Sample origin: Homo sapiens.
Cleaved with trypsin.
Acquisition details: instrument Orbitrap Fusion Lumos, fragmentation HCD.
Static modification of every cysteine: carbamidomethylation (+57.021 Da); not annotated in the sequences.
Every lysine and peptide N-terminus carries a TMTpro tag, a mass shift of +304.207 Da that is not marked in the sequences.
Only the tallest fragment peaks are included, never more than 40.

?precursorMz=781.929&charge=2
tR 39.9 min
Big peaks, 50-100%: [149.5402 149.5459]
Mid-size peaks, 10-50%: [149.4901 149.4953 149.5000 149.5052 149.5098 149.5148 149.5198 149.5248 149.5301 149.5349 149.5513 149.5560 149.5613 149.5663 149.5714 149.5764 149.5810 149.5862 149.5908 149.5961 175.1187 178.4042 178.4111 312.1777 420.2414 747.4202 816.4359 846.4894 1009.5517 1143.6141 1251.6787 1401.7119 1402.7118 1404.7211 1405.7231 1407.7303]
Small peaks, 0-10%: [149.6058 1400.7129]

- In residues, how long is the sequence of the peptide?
  10 amino acid residues.

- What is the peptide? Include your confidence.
  DVLDVYIEHR
Est. probability: 0.99
Alternative assignments: n/a

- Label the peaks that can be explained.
  y1 (175.12) | y2 (312.18) | b1 (420.24) | b4 (747.42) | y6 (816.44) | b5 (846.49) | b6 (1009.55) | y9 (1143.61) | b8 (1251.68)

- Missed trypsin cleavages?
  Missed sites: 0.

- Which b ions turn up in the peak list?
  b1, b4, b5, b6 and b8.